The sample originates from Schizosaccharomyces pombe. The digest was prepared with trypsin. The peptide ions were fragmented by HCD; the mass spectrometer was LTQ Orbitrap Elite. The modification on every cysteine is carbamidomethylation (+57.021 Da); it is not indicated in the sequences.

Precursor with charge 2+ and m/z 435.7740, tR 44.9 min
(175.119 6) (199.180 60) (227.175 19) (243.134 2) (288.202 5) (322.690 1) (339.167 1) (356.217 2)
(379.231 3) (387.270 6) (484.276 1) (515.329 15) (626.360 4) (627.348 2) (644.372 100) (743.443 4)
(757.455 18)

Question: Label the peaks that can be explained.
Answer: y1 at 175.119; a2 at 199.180; b2 at 227.175; internal IE at 243.134; y2 at 288.202; y5 2+ at 322.690; b3 at 356.217; y6 2+ at 379.231; y3 at 387.270; b4 at 484.276; y4 at 515.329; y5-H2O at 626.360; y5-NH3 at 627.348; y5 at 644.372; y6 at 757.455

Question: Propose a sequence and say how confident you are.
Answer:
1. LIEQVIR: almost certain, 99%

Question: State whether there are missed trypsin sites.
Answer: Missed sites: 0.

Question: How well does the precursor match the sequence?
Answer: That is an error of 0.0 ppm, since the calculated m/z is 435.7740.

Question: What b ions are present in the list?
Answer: b2, b3 and b4.